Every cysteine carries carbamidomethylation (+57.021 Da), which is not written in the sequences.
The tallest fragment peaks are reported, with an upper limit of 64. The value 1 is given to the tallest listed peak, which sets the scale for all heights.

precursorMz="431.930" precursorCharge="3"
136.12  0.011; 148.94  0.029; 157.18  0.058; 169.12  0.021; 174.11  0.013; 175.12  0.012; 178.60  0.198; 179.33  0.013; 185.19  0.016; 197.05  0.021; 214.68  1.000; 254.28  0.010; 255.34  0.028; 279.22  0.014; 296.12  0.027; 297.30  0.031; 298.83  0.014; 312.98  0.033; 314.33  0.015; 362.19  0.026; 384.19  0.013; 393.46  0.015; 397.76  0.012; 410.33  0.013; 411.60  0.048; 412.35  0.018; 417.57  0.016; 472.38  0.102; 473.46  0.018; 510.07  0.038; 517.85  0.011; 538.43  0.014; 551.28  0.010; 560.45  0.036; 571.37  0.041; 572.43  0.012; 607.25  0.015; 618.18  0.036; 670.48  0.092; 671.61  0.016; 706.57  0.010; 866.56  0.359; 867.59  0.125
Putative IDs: {"RRDPVVVPVTR": 0.99}
Chemical formula: C56H100N20O15
Theoretical neutral mass: 1292.7677 Da
Cleavages seen: 5 of 10
Neutral mass: 1292.768 Da
Stretches of unproven order: R1-D3, P4-V5, P8-V9, T10-R11
Labelled peaks: {"b3(2+)": 214.68, "y8": 866.56, "y8 13C": 867.59, "y4": 472.38, "y6": 670.48, "y5": 571.37, "b9(2+)": 510.07, "b5(2+)": 312.98, "b2-NH3": 296.12, "b6(2+)": 362.19, "y4 13C": 473.46, "y6 13C": 671.61, "y5 13C": 572.43}

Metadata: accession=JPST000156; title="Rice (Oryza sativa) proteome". Sample source (organism): Oryza sativa. Recorded for this sample: material: undifferentiated cultured cells; extract: tryptic digest. Digestion: trypsin. Acquired on LTQ Orbitrap. Fragment tolerance: 0.5 m/z.